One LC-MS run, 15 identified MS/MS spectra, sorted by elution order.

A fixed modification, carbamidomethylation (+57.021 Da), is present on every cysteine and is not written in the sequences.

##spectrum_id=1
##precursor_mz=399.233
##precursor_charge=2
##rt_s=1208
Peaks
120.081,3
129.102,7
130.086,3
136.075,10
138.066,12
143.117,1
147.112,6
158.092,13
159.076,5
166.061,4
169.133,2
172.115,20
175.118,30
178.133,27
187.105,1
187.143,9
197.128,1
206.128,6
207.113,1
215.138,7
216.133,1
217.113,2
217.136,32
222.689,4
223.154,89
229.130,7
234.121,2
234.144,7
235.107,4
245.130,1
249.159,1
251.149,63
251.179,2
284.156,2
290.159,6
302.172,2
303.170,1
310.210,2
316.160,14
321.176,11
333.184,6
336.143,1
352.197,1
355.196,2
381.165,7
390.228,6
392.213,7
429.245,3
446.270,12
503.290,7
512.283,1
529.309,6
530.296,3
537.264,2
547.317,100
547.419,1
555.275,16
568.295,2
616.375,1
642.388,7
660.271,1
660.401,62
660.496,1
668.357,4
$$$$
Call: HLTLSAR
Posterior probability: 99%
Formula: C34H60N12O10
Explained intensity: 66%
Cleavages seen: 5 of 6
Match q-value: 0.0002
Taxon: Mus musculus
Fragment annotation:
- 175.118: y1
- 333.184: y3
- 446.270: y4
- 547.317: y5
- 660.401: y6
- 251.149: b2
- 352.197: b3
- 158.092: y1-NH3
- 229.130: y2-NH3
- 316.160: y3-NH3
- 429.245: y4-NH3
- 529.309: y5-H2O
- 530.296: y5-NH3
- 642.388: y6-H2O
- 303.170: b6-H2O²⁺
- 223.154: a2
- 390.228: precursor-H2O²⁺
- 159.076: SA internal
- 187.143: LT-CO internal
- 197.128: LT-H2O internal
- 215.138: LT internal
- 302.172: TLS internal

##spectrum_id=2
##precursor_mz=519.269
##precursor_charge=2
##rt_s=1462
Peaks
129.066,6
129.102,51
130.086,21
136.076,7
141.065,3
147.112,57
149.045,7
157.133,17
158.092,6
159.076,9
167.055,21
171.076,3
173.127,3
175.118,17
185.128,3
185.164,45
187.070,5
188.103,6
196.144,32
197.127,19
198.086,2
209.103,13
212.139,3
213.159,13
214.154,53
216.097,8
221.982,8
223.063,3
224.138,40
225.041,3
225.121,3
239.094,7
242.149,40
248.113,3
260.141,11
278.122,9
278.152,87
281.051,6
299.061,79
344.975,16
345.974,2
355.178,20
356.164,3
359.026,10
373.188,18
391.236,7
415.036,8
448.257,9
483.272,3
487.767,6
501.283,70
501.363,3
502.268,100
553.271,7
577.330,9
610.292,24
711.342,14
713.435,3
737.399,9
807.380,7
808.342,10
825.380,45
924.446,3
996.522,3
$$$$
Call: LVNTGGYTGR
Posterior probability: 99%
Formula: C44H72N14O15
Explained intensity: 16%
Cleavages seen: 6 of 9
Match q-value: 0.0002
Fragment annotation:
- 175.118: y1
- 553.271: y5
- 610.292: y6
- 711.342: y7
- 825.380: y8
- 924.446: y9
- 213.159: b2
- 158.092: y1-NH3
- 185.164: a2
- 136.076: immonium Y

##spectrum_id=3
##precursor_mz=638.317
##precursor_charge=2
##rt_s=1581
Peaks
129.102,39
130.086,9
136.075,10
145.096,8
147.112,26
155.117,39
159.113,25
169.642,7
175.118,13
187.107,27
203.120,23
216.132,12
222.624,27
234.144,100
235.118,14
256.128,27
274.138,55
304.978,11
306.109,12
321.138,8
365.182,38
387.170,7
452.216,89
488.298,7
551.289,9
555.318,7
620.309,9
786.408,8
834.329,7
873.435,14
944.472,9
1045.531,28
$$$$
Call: VMTASGSSSPVPR
Posterior probability: 90%
Formula: C52H90N16O19S
Explained intensity: 14%
Cleavages seen: 6 of 12
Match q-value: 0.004
Taxon: Mus musculus
Fragment annotation:
- 175.118: y1
- 555.318: y5
- 786.408: y8
- 873.435: y9
- 944.472: y10
- 1045.531: y11
- 203.120: a2

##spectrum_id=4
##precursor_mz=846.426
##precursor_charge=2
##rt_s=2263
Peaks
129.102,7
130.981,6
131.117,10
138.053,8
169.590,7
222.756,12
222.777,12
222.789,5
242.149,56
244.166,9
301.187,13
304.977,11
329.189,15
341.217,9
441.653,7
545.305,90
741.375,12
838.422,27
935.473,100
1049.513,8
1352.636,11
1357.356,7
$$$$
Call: IQVSSQNPPPSPMPGR
Posterior probability: 90%
Formula: C72H118N22O23S
Explained intensity: 51%
Cleavages seen: 7 of 15
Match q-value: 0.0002
Taxon: Mus musculus
Fragment annotation:
- 329.189: y3
- 741.375: y7
- 838.422: y8
- 935.473: y9
- 1049.513: y10
- 242.149: b2
- 341.217: b3

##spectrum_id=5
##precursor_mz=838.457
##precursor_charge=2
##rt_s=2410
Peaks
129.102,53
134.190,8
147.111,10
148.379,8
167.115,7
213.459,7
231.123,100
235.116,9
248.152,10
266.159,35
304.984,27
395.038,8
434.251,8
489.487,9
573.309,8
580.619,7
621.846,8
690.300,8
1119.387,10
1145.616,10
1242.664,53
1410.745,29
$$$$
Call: KHPAPPPSNYDILVK
Posterior probability: 90%
Formula: C78H122N20O21
Explained intensity: 54%
Cleavages seen: 4 of 14
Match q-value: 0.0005
Taxon: Mus musculus
Fragment annotation:
- 147.111: y1
- 1145.616: y10
- 573.309: y10²⁺
- 1242.664: y11
- 621.846: y11²⁺
- 1410.745: y13
- 266.159: b2
- 434.251: b4
- 129.102: y1-H2O
- 248.152: b2-H2O
- 690.300: PSNYDI internal

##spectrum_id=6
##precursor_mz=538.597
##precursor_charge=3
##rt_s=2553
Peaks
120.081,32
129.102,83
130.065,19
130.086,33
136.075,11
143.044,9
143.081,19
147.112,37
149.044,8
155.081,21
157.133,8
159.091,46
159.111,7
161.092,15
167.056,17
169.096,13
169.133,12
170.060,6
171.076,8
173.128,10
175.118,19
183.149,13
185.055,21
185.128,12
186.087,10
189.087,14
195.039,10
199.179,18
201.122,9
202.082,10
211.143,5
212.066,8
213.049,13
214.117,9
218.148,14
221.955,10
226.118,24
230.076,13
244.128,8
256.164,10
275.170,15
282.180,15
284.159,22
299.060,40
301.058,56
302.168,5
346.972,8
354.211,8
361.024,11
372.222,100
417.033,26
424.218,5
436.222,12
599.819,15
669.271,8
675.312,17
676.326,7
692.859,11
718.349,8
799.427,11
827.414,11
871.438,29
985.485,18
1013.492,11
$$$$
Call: DNWNRPICSVPGAK
Posterior probability: 99%
Formula: C69H108N22O21S
Explained intensity: 42%
Cleavages seen: 7 of 13
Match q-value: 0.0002
Taxon: Mus musculus
Fragment annotation:
- 147.112: y1
- 218.148: y2
- 275.170: y3
- 372.222: y4
- 718.349: y7
- 599.819: y11²⁺
- 692.859: y12²⁺
- 230.076: b2
- 129.102: y1-H2O
- 130.086: y1-NH3
- 201.122: y2-NH3
- 354.211: y4-H2O
- 212.066: b2-H2O
- 213.049: b2-NH3
- 669.271: b5-NH3
- 202.082: a2
- 226.118: PGA internal
- 284.159: SVP internal
- 159.091: immonium W

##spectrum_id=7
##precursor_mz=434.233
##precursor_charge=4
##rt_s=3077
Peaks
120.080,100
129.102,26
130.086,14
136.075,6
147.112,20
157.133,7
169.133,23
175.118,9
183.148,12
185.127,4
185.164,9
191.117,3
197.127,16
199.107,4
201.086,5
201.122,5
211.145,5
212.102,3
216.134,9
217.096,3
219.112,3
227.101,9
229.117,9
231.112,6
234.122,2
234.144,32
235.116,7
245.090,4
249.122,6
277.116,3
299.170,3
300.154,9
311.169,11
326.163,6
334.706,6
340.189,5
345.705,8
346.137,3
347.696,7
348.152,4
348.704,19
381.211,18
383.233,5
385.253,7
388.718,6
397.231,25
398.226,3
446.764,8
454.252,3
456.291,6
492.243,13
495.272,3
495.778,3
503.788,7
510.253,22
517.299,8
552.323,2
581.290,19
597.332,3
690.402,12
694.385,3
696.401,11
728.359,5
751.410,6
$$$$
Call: KKNPEVPVNFAEFSK
Posterior probability: 99%
Formula: C80H124N20O23
Explained intensity: 74%
Cleavages seen: 11 of 14
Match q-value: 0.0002
Taxon: Mus musculus
Fragment annotation:
- 147.112: y1
- 234.144: y2
- 381.211: y3
- 510.253: y4
- 581.290: y5
- 728.359: y6
- 129.102: b2²⁺
- 597.332: b5
- 299.170: b5²⁺
- 696.401: b6
- 348.704: b6²⁺
- 397.231: b7²⁺
- 446.764: b8²⁺
- 503.788: b9²⁺
- 130.086: y1-NH3
- 216.134: y2-H2O
- 492.243: y4-H2O
- 340.189: b6-NH3²⁺
- 388.718: b7-NH3²⁺
- 495.272: b9-NH3²⁺
- 169.133: VP-CO internal
- 191.117: FA-CO internal
- 197.127: VP internal
- 199.107: PE-CO internal
- 201.086: AE internal
- 201.122: EV-CO internal
- 212.102: NP internal
- 219.112: FA internal
- 227.101: PE internal
- 229.117: EV internal
- 249.122: EF-CO internal
- 277.116: EF internal
- 311.169: PVN internal
- 348.152: FAE internal
- 120.080: immonium F
- 495.778: b9-NH3²⁺ 13C

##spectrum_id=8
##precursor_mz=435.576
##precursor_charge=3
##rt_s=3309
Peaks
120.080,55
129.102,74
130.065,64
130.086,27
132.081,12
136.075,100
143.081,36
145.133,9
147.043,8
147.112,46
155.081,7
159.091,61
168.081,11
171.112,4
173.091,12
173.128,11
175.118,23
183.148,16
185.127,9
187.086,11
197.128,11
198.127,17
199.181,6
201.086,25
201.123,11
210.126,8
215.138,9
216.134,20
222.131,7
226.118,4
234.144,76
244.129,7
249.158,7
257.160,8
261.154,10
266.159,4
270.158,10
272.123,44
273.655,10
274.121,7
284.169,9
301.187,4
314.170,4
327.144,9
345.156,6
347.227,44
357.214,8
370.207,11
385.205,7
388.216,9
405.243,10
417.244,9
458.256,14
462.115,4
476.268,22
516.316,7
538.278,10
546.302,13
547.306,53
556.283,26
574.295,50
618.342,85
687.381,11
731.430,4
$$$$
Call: KTASWLAAELSK
Posterior probability: 99%
Formula: C59H97N15O18
Explained intensity: 63%
Cleavages seen: 9 of 11
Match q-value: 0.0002
Fragment annotation:
- 147.112: y1
- 234.144: y2
- 347.227: y3
- 476.268: y4
- 547.306: y5
- 618.342: y6
- 731.430: y7
- 301.187: b3
- 388.216: b4
- 574.295: b5
- 687.381: b6
- 129.102: y1-H2O
- 130.086: y1-NH3
- 216.134: y2-H2O
- 458.256: y4-H2O
- 357.214: y7-H2O²⁺
- 370.207: b4-H2O
- 556.283: b5-H2O
- 546.302: a5
- 143.081: AA internal
- 155.081: TA-H2O internal
- 173.091: TA internal
- 173.128: LS-CO internal
- 185.127: LA internal
- 201.086: AE internal
- 201.123: LS internal
- 272.123: AAE internal
- 314.170: AEL internal
- 327.144: ASW-H2O internal
- 345.156: ASW internal
- 385.205: LAAE internal
- 159.091: immonium W

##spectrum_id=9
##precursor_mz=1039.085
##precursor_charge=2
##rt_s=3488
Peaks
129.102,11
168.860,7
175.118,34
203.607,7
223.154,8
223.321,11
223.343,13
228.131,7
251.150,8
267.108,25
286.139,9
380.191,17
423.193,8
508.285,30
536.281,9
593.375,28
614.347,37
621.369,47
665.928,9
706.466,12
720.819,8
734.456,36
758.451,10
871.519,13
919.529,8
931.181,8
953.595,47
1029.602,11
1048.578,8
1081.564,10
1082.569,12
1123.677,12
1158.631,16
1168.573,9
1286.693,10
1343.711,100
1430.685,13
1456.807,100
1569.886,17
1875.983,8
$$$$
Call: LKEHIIGQESAIATVGAAIR
Posterior probability: 90%
Formula: C91H157N27O28
Explained intensity: 67%
Cleavages seen: 9 of 19
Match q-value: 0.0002
Taxon: Mus musculus
Fragment annotation:
- 175.118: y1
- 758.451: y8
- 871.519: y9
- 1029.602: y11
- 1158.631: y12
- 1286.693: y13
- 1343.711: y14
- 1456.807: y15
- 1569.886: y16
- 508.285: b4
- 621.369: b5
- 734.456: b6
- 919.529: b8
- 1048.578: b9
- 593.375: a5
- 223.154: HI-CO internal
- 251.150: HI internal
- 267.108: EH internal
- 380.191: EHI internal

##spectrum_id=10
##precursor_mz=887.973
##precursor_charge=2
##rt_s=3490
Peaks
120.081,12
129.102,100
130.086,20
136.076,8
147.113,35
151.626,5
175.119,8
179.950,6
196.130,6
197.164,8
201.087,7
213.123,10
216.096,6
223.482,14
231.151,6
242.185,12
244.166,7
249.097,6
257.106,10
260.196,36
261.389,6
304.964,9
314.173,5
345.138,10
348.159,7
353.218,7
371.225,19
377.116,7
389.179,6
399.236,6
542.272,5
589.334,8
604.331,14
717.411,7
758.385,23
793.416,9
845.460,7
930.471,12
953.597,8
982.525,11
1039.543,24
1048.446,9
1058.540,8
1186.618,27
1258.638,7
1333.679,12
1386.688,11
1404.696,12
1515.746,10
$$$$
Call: KLEAFFGHQLSQEIK
Posterior probability: 99%
Formula: C82H127N21O23
Explained intensity: 74%
Cleavages seen: 13 of 14
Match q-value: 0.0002
Fragment annotation:
- 147.113: y1
- 260.196: y2
- 604.331: y5
- 717.411: y6
- 845.460: y7
- 982.525: y8
- 1039.543: y9
- 1186.618: y10
- 1333.679: y11
- 1404.696: y12
- 242.185: b2
- 371.225: b3
- 589.334: b5
- 793.416: b7
- 930.471: b8
- 1058.540: b9
- 1258.638: b11
- 1386.688: b12
- 1515.746: b13
- 758.385: b13²⁺
- 129.102: y1-H2O
- 130.086: y1-NH3
- 353.218: b3-H2O
- 201.087: EA internal
- 216.096: SQ internal
- 345.138: SQE internal
- 120.081: immonium F

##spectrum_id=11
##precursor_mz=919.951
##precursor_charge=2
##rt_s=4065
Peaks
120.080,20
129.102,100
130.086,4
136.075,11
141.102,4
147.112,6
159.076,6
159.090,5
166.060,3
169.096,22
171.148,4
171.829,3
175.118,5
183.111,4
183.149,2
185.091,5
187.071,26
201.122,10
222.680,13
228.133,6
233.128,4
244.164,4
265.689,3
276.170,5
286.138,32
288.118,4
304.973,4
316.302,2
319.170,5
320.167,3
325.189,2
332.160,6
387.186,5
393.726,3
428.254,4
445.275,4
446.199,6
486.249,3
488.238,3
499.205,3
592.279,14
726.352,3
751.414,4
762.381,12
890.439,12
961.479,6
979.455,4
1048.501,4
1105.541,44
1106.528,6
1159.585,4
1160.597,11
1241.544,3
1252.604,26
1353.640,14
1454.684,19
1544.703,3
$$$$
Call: GEVVTTFGSAQGLSWSGR
Posterior probability: 99%
Formula: C80H123N23O27
Explained intensity: 48%
Cleavages seen: 13 of 17
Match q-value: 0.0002
Taxon: Mus musculus
Fragment annotation:
- 175.118: y1
- 319.170: y3
- 592.279: y5
- 762.381: y7
- 890.439: y8
- 961.479: y9
- 1048.501: y10
- 1105.541: y11
- 1252.604: y12
- 1353.640: y13
- 1454.684: y14
- 187.071: b2
- 286.138: b3
- 486.249: b5
- 159.076: a2
- 183.111: VT-H2O internal
- 201.122: VT internal
- 120.080: immonium F
- 159.090: immonium W

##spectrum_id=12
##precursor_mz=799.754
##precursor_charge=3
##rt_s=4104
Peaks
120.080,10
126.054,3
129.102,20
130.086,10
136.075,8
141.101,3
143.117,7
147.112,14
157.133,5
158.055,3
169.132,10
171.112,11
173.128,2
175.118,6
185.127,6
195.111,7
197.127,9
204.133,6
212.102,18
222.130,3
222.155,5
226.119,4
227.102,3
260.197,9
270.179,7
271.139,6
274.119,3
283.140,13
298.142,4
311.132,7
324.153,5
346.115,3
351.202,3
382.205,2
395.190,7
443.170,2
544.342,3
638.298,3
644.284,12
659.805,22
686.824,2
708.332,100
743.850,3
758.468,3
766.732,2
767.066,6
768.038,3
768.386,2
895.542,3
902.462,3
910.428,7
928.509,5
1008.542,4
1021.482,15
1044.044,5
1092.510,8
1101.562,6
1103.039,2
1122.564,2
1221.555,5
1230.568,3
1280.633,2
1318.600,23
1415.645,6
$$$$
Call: VPNACLFTINKEDHTLGNIIK
Posterior probability: 90%
Formula: C106H173N29O32S
Explained intensity: 24%
Cleavages seen: 10 of 20
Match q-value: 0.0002
Taxon: Mus musculus
Fragment annotation:
- 147.112: y1
- 260.197: y2
- 544.342: y5
- 758.468: y7
- 895.542: y8
- 928.509: y16²⁺
- 1008.542: y17²⁺
- 1044.044: y18²⁺
- 766.732: y20³⁺
- 197.127: b2
- 382.205: b4
- 129.102: y1-H2O
- 130.086: y1-NH3
- 1122.564: y10-NH3
- 638.298: b6-NH3
- 169.132: a2
- 120.080: immonium F
- 767.066: y20³⁺ 13C

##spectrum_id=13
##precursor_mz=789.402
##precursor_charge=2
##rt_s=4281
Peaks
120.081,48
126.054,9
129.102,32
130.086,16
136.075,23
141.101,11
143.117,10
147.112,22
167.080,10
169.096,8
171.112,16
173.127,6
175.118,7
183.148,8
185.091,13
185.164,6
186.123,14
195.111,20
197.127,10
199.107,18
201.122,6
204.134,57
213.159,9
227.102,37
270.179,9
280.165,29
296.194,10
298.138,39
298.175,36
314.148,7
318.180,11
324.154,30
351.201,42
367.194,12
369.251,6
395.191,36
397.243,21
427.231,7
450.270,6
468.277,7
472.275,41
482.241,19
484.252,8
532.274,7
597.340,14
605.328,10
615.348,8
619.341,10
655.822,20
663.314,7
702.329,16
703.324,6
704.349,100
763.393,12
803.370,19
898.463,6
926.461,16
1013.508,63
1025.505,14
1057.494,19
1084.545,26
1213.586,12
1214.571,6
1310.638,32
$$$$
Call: VAPPEAPITGYMFGK
Posterior probability: 99%
Formula: C74H112N16O20S
Explained intensity: 67%
Cleavages seen: 11 of 14
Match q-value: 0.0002
Taxon: Mus musculus
Fragment annotation:
- 147.112: y1
- 204.134: y2
- 351.201: y3
- 482.241: y4
- 702.329: y6
- 803.370: y7
- 1013.508: y9
- 1084.545: y10
- 1213.586: y11
- 1310.638: y12
- 655.822: y12²⁺
- 704.349: y13²⁺
- 171.112: b2
- 129.102: y1-H2O
- 130.086: y1-NH3
- 186.123: y2-H2O
- 143.117: a2
- 141.101: AP-CO internal
- 169.096: AP internal
- 195.111: PP internal
- 199.107: PE-CO internal
- 227.102: PE internal
- 298.138: PEA internal
- 324.154: PPE internal
- 395.191: APPE internal
- 532.274: PITGY internal
- 605.328: PPEAPI internal
- 663.314: PITGYM internal
- 120.081: immonium F
- 136.075: immonium Y

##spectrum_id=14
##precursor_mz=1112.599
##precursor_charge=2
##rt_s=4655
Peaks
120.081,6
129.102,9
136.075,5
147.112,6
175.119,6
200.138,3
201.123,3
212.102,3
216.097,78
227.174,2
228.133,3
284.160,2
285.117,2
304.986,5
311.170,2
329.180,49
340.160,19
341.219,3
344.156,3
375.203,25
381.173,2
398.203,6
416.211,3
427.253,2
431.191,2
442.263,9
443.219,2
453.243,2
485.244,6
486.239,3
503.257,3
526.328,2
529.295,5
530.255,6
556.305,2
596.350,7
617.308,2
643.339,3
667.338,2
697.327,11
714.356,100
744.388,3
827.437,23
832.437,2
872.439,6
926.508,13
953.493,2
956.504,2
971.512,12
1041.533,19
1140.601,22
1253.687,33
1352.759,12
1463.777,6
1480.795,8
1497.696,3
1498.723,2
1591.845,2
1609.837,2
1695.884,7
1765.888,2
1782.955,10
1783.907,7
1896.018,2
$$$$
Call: TNILSSQQVIVDVLPNQPMK
Posterior probability: 99%
Formula: C97H166N26O31S
Explained intensity: 87%
Cleavages seen: 16 of 19
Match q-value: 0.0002
Taxon: Mus musculus
Fragment annotation:
- 147.112: y1
- 375.203: y3
- 503.257: y4
- 617.308: y5
- 714.356: y6
- 827.437: y7
- 926.508: y8
- 1041.533: y9
- 1140.601: y10
- 1253.687: y11
- 1352.759: y12
- 1480.795: y13
- 1695.884: y15
- 1782.955: y16
- 1896.018: y17
- 216.097: b2
- 329.180: b3
- 442.263: b4
- 529.295: b5
- 744.388: b7
- 872.439: b8
- 971.512: b9
- 129.102: y1-H2O
- 486.239: y4-NH3
- 697.327: y6-NH3
- 1463.777: y13-NH3
- 1591.845: y14-NH3
- 1765.888: y16-NH3
- 311.170: b3-H2O
- 953.493: b9-H2O
- 200.138: NI-CO internal
- 201.123: LS internal
- 212.102: PN internal
- 227.174: IL internal
- 228.133: NI internal
- 340.160: PNQ internal
- 341.219: NIL internal
- 344.156: SQQ internal
- 416.211: LSSQ internal
- 427.253: VIVD internal
- 443.219: SQQV internal
- 453.243: LPNQ internal

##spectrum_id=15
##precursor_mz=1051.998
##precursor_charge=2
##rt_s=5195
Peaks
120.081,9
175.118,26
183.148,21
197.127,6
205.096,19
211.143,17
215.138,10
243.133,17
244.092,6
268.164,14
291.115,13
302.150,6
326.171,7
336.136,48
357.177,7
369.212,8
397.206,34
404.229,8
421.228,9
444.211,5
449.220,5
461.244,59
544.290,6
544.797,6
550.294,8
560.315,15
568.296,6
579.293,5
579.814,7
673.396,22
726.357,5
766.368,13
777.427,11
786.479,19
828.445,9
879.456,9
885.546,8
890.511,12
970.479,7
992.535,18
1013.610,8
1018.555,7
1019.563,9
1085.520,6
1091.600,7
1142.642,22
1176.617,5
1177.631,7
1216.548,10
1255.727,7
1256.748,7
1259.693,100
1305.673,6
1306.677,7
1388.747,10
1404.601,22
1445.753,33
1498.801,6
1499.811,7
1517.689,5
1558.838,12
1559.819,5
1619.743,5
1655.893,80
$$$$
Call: ELLETLGMMDMLFATMTR
Posterior probability: 90%
Formula: C90H151N21O28S4
Explained intensity: 13%
Cleavages seen: 8 of 17
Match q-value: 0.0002
Taxon: Mus musculus
Fragment annotation:
- 175.118: y1
- 579.293: y5
- 726.357: y6
- 970.479: y8
- 1216.548: y10
- 1404.601: y12
- 1517.689: y13
- 243.133: b2
- 568.296: b5-H2O
- 215.138: a2
- 120.081: immonium F

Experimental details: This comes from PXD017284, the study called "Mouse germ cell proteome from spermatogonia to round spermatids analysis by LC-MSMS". The sample derives from Mus musculus. Protease used: trypsin. Precursors were fragmented using HCD; instrument: Q Exactive HF.